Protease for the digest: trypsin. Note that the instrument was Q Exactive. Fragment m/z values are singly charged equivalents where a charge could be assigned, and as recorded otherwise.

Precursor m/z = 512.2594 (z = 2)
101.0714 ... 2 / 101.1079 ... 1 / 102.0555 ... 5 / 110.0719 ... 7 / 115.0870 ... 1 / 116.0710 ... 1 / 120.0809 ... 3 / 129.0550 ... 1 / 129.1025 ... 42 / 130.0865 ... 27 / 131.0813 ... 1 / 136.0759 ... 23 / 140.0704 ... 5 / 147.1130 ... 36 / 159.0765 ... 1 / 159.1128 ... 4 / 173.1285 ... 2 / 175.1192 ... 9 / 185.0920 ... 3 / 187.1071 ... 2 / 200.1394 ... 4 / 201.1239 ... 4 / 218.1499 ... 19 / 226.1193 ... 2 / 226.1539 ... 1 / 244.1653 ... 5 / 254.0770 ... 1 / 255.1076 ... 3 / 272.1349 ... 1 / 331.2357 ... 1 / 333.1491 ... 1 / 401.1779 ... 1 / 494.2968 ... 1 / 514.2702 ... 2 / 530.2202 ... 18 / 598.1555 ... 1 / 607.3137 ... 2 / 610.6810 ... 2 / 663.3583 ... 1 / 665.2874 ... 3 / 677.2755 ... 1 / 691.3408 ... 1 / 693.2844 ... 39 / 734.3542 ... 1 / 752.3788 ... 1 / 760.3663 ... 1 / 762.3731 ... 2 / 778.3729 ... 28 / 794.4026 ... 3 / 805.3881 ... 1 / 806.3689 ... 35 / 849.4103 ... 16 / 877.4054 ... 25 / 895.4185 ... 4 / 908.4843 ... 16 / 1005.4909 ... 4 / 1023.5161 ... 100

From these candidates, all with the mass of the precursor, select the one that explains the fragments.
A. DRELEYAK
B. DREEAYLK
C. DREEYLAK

Candidate C: DREEYLAK. b and y ion matches: 9 for A, 8 for B and 12 for C.

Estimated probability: 0.99
What each peak is:
101.11	imm(K)
102.06	imm(E)
129.10	y(1)-H2O
130.09	y(1)-NH3
136.08	imm(Y)
147.11	y(1)
200.14	y(2)-H2O
201.12	y(2)-NH3
218.15	y(2)
255.11	b(2)-NH3
272.13	b(2)
331.24	y(3)
401.18	b(3)
494.30	y(4)
530.22	b(4)
665.29	a(5)
693.28	b(5)
752.38	y(6)
778.37	a(6)
806.37	b(6)
849.41	a(7)
877.41	b(7)
908.48	y(7)
1023.52	prec